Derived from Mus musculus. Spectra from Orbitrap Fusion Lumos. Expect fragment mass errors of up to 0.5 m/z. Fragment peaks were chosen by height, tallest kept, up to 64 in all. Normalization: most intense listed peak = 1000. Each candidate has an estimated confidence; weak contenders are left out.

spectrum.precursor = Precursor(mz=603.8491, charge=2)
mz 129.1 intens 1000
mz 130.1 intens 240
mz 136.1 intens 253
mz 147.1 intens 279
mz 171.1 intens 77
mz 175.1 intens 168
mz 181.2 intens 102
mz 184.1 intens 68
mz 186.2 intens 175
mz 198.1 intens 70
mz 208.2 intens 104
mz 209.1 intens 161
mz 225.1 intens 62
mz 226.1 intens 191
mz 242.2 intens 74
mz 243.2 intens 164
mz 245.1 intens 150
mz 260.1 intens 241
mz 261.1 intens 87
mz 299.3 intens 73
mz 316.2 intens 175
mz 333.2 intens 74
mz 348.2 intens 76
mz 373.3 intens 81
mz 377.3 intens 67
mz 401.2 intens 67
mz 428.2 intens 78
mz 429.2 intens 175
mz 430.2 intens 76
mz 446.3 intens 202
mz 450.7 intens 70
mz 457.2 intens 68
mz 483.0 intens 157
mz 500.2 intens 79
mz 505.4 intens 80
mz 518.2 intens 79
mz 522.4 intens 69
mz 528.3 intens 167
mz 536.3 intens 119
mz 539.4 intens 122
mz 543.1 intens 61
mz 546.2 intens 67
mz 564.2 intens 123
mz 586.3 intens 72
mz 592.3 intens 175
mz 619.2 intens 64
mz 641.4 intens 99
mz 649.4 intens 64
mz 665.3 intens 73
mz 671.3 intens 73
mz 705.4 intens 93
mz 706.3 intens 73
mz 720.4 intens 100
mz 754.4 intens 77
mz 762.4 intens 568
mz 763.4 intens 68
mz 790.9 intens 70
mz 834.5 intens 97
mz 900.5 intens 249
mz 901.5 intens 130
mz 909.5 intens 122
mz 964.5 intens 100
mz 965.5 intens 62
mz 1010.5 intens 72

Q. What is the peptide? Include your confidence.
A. KNPM[Oxidation]ALYILK, probability 99%

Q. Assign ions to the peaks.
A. 147.1 (y(1)) | 260.1 (y(2)) | 373.3 (y(3)) | 536.3 (y(4)) | 649.4 (y(5)) | 720.4 (y(6)) | 964.5 (y(8)) | 483.0 (y(8)²⁺) | 243.2 (b(2)) | 671.3 (b(6)) | 834.5 (b(7)) | 129.1 (y(1)-H2O) | 242.2 (y(2)-H2O) | 518.2 (y(4)-H2O) | 225.1 (b(2)-H2O) | 226.1 (b(2)-NH3) | 136.1 (imm(Y)) | 965.5 (y(8) M+1)

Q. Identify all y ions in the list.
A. y1, y2, y3, y4, y5, y6 and y8.

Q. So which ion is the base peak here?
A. Identity of m/z 129.1: y(1)-H2O - the last residue (K), charge 1+ after loss of water.

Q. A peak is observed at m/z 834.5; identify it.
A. The ion b(7) gives the peak at m/z 834.5; it corresponds to the first 7 residues (KNPMALY), charge 1+.

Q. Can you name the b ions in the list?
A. b2, b6 and b7.